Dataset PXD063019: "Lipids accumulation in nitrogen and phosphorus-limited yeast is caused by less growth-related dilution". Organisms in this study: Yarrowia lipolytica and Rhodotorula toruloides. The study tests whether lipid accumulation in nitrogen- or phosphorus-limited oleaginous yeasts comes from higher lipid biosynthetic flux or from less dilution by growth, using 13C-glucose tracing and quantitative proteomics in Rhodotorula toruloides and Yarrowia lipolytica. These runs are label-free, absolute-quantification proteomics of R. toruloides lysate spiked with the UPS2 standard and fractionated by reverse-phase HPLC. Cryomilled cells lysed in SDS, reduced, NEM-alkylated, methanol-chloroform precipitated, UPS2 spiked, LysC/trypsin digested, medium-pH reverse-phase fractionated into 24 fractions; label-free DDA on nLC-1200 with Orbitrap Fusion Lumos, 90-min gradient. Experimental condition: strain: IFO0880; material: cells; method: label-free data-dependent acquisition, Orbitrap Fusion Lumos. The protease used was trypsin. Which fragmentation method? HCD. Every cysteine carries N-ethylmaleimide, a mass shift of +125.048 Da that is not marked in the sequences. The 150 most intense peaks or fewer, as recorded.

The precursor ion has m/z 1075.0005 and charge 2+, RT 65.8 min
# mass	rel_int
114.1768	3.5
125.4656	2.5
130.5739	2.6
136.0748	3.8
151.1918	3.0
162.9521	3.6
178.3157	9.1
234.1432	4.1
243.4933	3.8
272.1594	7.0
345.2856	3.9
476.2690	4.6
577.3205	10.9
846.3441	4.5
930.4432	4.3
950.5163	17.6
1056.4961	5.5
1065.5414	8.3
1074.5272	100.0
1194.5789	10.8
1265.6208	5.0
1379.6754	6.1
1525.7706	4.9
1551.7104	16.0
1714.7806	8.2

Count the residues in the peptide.
Residue count: 19.

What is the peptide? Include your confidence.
{"GLTYYGDNAEDPYITLESK": "very high"}

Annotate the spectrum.
- 136.0748: imm. Y
- 234.1432: y(2)
- 272.1594: b(3)
- 476.2690: y(4)
- 577.3205: y(5)
- 950.5163: y(8)
- 1065.5414: y(9)
- 1194.5789: y(10)
- 1265.6208: y(11)
- 1379.6754: y(12)
- 1551.7104: y(14)
- 1714.7806: y(15)

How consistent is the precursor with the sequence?
Referenced to the computed m/z of 1075.0022, the error is -1.6 ppm.